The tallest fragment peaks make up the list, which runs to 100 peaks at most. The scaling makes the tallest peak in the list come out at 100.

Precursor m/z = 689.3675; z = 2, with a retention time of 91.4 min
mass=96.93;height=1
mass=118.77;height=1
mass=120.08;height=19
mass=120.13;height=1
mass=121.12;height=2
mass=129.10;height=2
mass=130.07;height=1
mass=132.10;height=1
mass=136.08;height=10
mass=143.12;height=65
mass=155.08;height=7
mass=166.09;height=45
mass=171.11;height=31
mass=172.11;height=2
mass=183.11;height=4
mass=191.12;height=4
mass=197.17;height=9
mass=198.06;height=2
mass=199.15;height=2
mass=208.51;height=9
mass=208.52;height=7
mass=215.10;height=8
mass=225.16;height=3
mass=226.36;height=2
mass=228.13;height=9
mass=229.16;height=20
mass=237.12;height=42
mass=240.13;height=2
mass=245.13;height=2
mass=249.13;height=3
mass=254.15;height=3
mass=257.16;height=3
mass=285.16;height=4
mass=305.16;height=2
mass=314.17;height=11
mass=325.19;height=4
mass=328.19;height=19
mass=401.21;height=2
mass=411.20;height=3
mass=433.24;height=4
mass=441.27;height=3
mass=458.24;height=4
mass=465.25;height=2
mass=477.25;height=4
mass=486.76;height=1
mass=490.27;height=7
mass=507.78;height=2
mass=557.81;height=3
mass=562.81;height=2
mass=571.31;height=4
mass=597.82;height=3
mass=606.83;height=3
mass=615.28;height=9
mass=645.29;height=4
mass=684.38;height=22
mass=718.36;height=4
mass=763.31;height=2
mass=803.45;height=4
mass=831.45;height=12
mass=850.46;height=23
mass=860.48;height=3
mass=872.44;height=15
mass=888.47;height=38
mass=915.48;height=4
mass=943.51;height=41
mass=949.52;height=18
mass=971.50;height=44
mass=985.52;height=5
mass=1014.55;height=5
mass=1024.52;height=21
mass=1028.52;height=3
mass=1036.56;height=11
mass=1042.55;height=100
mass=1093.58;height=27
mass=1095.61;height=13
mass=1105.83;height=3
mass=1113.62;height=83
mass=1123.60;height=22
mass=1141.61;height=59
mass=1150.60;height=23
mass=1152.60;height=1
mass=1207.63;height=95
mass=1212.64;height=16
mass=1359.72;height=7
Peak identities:
  120.08 imm. F
  143.12 a2
  155.08 internal-GP
  166.09 y1
  171.11 b2
  228.13 b3
  237.12 y2
  254.15 internal-PGV
  257.16 a4
  285.16 b4
  325.19 internal-PGVA
  411.20 b6-H2O
  490.27 y5
  571.31 b13(2+)
  597.82 b14-H2O(2+)
  606.83 b14(2+)
  684.38 b8
  803.45 a9
  831.45 b9
  850.46 y8
  860.48 a10
  888.47 b10
  949.52 y9
  985.52 b11
  1014.55 a12
  1024.52 b12-H2O
  1036.56 y10
  1042.55 b12
  1093.58 y11
  1113.62 a13
  1123.60 b13-H2O
  1141.61 b13
  1150.60 y12
  1207.63 y13
  1212.64 b14
Sequences that fit:
#1 GLGGGSVRFGPGVAF (confident)
Modified residues: none; Error: +0.3 ppm; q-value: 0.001; Organism: Homo sapiens; Order not fixed by the main ion series: G1-L2

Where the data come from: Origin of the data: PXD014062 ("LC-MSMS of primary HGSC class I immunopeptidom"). The specimen is from Homo sapiens. Recorded for this sample: material: ovarian tumor tissue; clinical group: high-grade serous ovarian carcinoma; extract: MHC class I immunoprecipitated peptides (W6/32). Undigested sample; no protease applied. Instrument used: Q Exactive HF.